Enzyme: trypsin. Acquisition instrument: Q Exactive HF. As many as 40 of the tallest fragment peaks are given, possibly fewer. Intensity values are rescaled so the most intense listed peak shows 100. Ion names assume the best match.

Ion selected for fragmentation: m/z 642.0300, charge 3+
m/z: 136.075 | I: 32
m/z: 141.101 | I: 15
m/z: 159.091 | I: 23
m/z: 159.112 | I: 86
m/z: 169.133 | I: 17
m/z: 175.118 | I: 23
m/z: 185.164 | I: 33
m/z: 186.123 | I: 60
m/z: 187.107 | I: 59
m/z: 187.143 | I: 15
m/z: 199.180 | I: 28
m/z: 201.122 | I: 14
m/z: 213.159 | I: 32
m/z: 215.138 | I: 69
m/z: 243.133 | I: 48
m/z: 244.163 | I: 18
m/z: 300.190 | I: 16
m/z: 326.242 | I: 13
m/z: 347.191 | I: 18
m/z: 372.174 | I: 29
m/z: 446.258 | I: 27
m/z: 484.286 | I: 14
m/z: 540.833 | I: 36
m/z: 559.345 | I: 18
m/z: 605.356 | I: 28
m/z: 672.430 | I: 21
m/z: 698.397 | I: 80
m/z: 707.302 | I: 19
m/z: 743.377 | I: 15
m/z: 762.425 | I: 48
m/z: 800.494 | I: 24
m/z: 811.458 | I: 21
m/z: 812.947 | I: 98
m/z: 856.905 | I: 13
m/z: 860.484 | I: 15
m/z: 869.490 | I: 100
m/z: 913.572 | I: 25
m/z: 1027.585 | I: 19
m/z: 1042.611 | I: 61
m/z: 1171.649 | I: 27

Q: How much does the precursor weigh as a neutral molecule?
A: Mass (neutral) 1923.068 Da, computed as (m/z − 1.00728) × 3.

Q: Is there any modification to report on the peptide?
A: No reportable modification.

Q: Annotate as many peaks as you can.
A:
- 869.490: y14 2+
- 812.947: y13 2+
- 159.112: a2
- 698.397: y11 2+
- 215.138: internal LT
- 187.107: b2
- 762.425: y12 2+
- 243.133: internal EL
- 540.833: y9 2+
- 185.164: internal VL-CO
- 213.159: internal VL
- 605.356: y10 2+
- 159.091: W immonium
- 175.118: y1
- 300.190: b3
- 187.143: internal LT-CO
- 860.484: y14-H2O 2+
- 484.286: y8 2+

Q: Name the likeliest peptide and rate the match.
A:
  SVLTQWELRPQQIVAR - 99%

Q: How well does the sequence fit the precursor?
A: Error -0.4 ppm vs. calculated m/z 642.0303.

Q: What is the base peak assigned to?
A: It is y14 2+ at m/z 869.490: the last 14 residues (LTQWELRPQQIVAR), charge 2+.

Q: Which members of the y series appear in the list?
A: y1, y8, y9, y10, y11, y12, y13 and y14.